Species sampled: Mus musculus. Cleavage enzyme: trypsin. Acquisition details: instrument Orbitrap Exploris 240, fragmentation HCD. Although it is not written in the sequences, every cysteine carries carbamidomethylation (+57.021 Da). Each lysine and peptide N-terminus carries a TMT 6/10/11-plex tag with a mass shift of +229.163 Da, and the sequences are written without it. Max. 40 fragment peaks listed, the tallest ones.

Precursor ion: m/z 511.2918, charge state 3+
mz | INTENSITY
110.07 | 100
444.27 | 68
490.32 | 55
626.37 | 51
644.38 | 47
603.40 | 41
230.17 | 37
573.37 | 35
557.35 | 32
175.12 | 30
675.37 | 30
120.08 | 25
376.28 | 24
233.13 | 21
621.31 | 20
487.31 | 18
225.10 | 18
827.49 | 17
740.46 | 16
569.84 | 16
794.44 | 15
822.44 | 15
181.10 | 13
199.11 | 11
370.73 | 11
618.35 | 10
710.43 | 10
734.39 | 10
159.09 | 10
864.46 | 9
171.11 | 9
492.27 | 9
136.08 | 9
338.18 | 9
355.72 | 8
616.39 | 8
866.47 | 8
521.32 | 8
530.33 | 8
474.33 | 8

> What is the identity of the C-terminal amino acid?
Arginine [R].

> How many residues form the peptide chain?
12 residues.

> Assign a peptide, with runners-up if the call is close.
SLGMGFHSLVVR (99%)

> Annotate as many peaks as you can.
imm(H) (110.07); imm(F) (120.08); y1 (175.12); cleaved tag (230.17); internal HSL (338.18); y6(2+) (355.72); b3 (487.31); y5 (573.37); b4 (618.35); b5 (675.37); y6 (710.43); a6 (794.44); b6 (822.44)
Probably co-isolated: VDLSPYPTISHINK (4+, m/z 511.30): y1 (376.28); b2 (444.27); y2 (490.32); b3 (557.35); y3 (603.40); b4 (644.38); y4 (740.46); y5 (827.49)